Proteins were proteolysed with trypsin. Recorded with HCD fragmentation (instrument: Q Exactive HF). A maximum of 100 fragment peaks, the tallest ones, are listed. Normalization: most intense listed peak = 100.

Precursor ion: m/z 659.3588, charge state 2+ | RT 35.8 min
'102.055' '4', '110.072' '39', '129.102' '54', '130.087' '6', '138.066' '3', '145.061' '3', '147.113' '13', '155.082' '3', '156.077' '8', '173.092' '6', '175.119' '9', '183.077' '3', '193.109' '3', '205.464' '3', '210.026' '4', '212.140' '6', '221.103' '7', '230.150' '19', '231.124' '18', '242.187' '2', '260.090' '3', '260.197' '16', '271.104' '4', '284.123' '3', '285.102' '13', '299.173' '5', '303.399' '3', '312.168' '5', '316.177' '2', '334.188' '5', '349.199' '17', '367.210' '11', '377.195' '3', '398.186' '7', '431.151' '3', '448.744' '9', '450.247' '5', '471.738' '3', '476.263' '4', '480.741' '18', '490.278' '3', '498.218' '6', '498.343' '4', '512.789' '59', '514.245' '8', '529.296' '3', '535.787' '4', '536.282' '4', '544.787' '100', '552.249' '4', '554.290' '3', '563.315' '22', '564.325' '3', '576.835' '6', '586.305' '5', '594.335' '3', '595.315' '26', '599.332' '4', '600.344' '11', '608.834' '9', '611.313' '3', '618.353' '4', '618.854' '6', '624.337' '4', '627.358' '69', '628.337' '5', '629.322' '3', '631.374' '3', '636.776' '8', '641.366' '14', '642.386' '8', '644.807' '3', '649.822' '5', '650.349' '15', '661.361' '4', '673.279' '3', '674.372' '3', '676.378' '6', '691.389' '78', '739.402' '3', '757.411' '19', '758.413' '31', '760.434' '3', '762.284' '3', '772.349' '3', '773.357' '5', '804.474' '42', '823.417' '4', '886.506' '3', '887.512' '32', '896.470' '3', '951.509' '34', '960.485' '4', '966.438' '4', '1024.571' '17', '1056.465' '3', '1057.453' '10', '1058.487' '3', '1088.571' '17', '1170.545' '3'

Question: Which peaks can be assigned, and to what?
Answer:
m/z 544.787: y9²⁺
m/z 691.389: y6
m/z 627.358: parent-CH4SO²⁺
m/z 512.789: y9-CH4SO²⁺
m/z 129.102: y1-H2O
m/z 804.474: y7
m/z 110.072: imm. H
m/z 951.509: y8
m/z 887.512: y8-CH4SO
m/z 230.150: b2
m/z 1088.571: y9
m/z 349.199: b3-H2O
m/z 1024.571: y9-CH4SO
m/z 650.349: parent-H2O²⁺
m/z 147.113: y1
m/z 367.210: b3
m/z 608.834: y10²⁺
m/z 514.245: b4
m/z 398.186: int(HM[Oxidation]L)
m/z 212.140: b2-H2O
m/z 576.835: y10-CH4SO²⁺
m/z 130.087: y1-NH3
m/z 586.305: b10²⁺
m/z 450.247: b4-CH4SO
m/z 476.263: y8²⁺
m/z 535.787: y9-H2O²⁺
m/z 594.335: y5
m/z 490.278: y4-NH3

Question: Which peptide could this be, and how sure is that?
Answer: TKHM[Oxidation]LPSGFRK, probability 99%